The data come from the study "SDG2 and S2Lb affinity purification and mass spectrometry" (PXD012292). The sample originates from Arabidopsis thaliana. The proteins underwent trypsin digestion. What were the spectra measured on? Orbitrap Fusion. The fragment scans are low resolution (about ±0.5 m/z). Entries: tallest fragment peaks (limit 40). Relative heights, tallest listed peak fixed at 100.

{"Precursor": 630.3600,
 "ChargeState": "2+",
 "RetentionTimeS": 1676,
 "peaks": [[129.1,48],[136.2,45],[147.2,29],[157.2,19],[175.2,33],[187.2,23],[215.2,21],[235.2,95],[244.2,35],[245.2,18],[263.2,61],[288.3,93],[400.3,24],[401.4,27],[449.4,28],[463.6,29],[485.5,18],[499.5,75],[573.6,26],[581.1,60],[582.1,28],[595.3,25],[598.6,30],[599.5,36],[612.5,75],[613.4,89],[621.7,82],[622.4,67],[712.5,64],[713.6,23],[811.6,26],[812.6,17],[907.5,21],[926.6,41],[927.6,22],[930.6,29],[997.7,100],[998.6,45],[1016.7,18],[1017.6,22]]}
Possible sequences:
1. VYADVNVVRPK: almost certain, 99%
Modified residues: none
Molecular formula: C57H94N16O16
Mass error: +1.6 ppm
Explained intensity: 58%
Cleavages seen: 9 of 10
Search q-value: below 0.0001
Residues whose order the peaks leave open: none
Ion assignments: 129.1 is y1-H2O, 136.2 is immonium Y, 147.2 is y1, 235.2 is a2, 244.2 is y2, 263.2 is b2, 400.3 is y3, 449.4 is b4, 499.5 is y4 or y9²⁺, 581.1 is y10²⁺, 598.6 is y5, 621.7 is precursor-H2O²⁺, 712.5 is y6, 713.6 is y6 13C, 811.6 is y7, 812.6 is y7 13C, 926.6 is y8, 927.6 is y8 13C, 997.7 is y9, 998.6 is y9 13C, 1016.7 is b9